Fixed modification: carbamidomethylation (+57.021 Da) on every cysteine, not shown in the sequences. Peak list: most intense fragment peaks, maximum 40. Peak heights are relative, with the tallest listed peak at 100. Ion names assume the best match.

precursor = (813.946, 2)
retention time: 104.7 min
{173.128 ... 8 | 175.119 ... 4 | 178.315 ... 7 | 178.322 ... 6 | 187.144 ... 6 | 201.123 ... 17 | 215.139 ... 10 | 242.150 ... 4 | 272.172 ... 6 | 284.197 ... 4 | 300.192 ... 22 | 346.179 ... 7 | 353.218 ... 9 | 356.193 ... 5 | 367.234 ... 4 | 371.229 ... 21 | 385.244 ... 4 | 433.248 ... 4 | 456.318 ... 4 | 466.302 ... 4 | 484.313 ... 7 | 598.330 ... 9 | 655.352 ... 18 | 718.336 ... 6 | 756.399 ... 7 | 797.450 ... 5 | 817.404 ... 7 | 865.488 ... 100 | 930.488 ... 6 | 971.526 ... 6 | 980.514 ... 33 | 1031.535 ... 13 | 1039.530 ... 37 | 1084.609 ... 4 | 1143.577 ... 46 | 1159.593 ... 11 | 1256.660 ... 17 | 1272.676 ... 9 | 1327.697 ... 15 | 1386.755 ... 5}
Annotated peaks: 175.119: y_1 +R | 272.172: y_2 +P | 598.330: y_5 +PTQ | 655.352: y_6 +G | 865.488: y_8 +PI | 433.248: y_8^2 | 980.514: y_9 +D | 1143.577: y_10 +Y | 1256.660: y_11 +L | 1327.697: y_12 +A | 201.123: b_2 +SL | 300.192: b_3 +V | 371.229: b_4 +A | 484.313: b_5 +L | 353.218: b_4-H2O | 466.302: b_5-H2O | 173.128: a_2 | 456.318: a_5 | 284.197: int LVA
Candidates, best first: {"SLVALYDPIGPTQPR": "99%"}
Mods: none | Elemental formula: C74H119N19O22 | Theoretical neutral mass: 1625.8777 Da | Intensity explained: 67% | Backbone bonds with an ion: 10 of 14 | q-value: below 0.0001 | Order taken from the database: S1-L2, P8-I9, P11-Q13

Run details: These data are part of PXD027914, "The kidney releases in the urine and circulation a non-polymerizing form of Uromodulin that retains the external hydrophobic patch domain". Sample details: organism: Homo sapiens; method: Orbitrap Fusion Lumos, trypsin digest, EThcD. Digest: trypsin. Ions fragmented via HCD.